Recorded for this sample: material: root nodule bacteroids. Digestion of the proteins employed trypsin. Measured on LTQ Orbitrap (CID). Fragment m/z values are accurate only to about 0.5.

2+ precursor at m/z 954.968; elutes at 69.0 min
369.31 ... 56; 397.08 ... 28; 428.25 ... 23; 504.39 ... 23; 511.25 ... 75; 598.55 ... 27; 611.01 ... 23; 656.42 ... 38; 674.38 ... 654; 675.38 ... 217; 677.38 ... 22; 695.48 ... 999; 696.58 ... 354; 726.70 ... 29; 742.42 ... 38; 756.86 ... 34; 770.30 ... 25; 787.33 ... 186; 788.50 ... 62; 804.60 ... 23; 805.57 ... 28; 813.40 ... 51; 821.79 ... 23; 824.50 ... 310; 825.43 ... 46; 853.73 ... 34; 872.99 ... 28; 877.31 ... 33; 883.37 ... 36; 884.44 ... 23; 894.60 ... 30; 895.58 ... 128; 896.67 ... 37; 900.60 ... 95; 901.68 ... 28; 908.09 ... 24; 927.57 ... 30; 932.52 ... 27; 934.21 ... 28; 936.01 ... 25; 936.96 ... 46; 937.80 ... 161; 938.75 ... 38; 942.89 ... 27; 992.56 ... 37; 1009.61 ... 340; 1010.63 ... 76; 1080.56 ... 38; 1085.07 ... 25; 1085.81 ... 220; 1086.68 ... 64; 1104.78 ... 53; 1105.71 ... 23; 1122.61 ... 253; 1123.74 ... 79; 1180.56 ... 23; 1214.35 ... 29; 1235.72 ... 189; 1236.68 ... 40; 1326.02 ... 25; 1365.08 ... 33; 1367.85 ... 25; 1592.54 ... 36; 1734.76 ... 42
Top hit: [-17.0265]-QGDINYLLNAEPGSHAAR - tentative; else [-17.0265]-QGDINYILNAEPGSHAAR - tentative
I/L variants: identical fragment masses.
Neutral mass: 1907.921 Da
Fragment annotation under the best match:
| m/z | ion |
|---|---|
| 598.55 | y6+ |
| 695.48 | y7+ |
| 824.50 | y8+ |
| 895.58 | y9+ |
| 1009.61 | y10+ |
| 1122.61 | y11+ |
| 1235.72 | y12+ |
| 511.25 | b5+ |
| 674.38 | b6+ |
| 787.33 | b7+ |
| 900.60 | b8+ |
| 1085.81 | b10+ |
| 1734.76 | b17+ |
| 677.38 | y7-H2O+ |
| 992.56 | y10-NH3+ |
| 1104.78 | y11-H2O+ |
| 656.42 | b6-H2O+ |
| 369.31 | a4+ |
| 675.38 | b6+ 13C |
| 696.58 | y7+ 13C |
| 788.50 | b7+ 13C |
| 825.43 | y8+ 13C |
| 896.67 | y9+ 13C |
| 901.68 | b8+ 13C |
| 1010.63 | y10+ 13C |
| 1086.68 | b10+ 13C |
| 1123.74 | y11+ 13C |
| 1236.68 | y12+ 13C |